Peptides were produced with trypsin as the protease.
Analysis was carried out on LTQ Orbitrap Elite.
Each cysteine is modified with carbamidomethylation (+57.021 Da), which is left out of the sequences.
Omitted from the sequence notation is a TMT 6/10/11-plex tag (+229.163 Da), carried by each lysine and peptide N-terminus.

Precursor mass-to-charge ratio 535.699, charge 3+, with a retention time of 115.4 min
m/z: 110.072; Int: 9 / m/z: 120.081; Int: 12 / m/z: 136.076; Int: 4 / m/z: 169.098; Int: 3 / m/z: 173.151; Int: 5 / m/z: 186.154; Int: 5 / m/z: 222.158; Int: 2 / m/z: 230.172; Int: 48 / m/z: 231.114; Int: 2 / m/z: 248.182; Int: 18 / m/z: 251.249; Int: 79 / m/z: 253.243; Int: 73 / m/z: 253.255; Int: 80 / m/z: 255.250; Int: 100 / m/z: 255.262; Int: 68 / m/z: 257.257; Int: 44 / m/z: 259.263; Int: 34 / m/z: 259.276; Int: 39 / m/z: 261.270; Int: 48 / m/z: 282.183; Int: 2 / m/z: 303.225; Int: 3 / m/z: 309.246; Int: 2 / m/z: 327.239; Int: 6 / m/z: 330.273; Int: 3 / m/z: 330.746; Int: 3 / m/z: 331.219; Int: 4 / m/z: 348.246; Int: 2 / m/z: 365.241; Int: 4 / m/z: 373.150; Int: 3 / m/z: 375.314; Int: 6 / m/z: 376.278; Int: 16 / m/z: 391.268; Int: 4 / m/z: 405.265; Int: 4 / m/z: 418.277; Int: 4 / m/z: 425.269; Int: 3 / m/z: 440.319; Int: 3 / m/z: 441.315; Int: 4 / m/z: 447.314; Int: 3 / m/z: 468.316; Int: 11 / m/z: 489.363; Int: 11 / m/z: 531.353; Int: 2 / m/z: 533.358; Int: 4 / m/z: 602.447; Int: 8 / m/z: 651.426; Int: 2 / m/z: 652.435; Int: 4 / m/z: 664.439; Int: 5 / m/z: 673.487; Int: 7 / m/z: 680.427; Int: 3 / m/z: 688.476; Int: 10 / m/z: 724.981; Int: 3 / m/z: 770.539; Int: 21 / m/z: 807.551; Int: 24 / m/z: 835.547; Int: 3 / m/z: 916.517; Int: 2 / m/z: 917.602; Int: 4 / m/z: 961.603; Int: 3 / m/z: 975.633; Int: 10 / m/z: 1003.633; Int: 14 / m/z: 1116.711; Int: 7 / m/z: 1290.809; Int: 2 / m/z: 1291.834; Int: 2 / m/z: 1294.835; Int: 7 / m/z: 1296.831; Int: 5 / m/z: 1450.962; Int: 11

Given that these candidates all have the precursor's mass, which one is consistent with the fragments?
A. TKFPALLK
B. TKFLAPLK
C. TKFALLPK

A fits best.

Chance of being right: 0.99
Assigned peaks: 376.278 -> y1 | 489.363 -> y2 | 602.447 -> y3 | 673.487 -> y4 | 770.539 -> y5 | 917.602 -> y6 | 331.219 -> b1 | 688.476 -> b2 | 835.547 -> b3 | 418.277 -> b3 2+ | 1003.633 -> b5 | 1116.711 -> b6 | 303.225 -> a1 | 807.551 -> a3 | 120.081 -> imm(F) | 230.172 -> tag ion